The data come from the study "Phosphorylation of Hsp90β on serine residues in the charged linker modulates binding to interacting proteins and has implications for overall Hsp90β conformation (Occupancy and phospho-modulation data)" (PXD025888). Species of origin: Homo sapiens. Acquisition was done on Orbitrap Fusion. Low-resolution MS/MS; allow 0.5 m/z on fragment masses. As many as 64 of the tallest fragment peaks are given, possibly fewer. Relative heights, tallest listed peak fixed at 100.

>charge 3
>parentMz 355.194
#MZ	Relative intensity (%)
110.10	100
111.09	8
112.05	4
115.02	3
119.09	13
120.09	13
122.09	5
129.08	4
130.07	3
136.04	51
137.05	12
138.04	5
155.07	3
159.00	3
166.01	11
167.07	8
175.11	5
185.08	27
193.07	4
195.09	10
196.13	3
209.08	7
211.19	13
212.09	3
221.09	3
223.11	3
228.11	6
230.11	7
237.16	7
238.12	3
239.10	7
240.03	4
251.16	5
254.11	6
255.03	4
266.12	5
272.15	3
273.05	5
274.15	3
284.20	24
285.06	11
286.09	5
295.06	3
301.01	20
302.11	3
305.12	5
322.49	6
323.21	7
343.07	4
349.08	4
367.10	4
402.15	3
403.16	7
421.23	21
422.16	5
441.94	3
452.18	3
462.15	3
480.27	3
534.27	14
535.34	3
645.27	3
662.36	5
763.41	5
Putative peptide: YHTQIHVR(+10) (very high, 99%)
Monoisotopic mass: 1062.5598 Da | Share of listed intensity explained: 54% | Residues the ladder does not order: Y1-H2
Fragment ions:
  185.08 y1
  284.20 y2
  421.23 y3
  211.19 y3^2+
  534.27 y4
  662.36 y5
  763.41 y6
  402.15 b3
  403.16 y3-18
  273.05 a2
  301.01 b2 or y7^3+
  110.10 immonium H
  136.04 immonium Y
  422.16 y3 iso1
  535.34 y4 iso1